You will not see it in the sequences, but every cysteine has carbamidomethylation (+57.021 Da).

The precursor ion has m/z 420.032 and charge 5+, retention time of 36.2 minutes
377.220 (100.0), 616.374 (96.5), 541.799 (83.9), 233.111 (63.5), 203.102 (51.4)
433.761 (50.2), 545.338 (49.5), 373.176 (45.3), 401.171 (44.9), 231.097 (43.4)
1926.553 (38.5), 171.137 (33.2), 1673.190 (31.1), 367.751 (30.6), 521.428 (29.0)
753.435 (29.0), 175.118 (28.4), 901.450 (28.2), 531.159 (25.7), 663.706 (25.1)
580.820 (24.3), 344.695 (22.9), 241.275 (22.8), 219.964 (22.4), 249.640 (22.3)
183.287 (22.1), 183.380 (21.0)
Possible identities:
1. TEETLKQALTDIHALKER	0.90
Formula: C90H154N26O31; Intensity explained: 52%; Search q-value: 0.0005; Neutral mass: 2095.124 Da
Fragment assignments:
175.118: y1+
203.102: a2+
231.097: b2+
377.220: y6++
433.761: y7++
541.799: y9++
545.338: y4+
616.374: y5+
753.435: y6+
901.450: b8+

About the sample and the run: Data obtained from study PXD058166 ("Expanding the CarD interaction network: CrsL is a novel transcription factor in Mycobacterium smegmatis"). The sample under study is from Mycolicibacterium smegmatis. Recorded for this sample: material: cells; genotype: CarD-FLAG; treatment: anhydrotetracycline induction; dose: 1 ng/mL anhydrotetracycline; time: stationary phase (24 h); medium: Middlebrook 7H9 with 0.2% glycerol and 0.05% Tween 80; extract: anti-FLAG immunoprecipitation eluate. The proteins underwent trypsin digestion. The peptide ions were fragmented by HCD; the mass spectrometer was Orbitrap Fusion Lumos.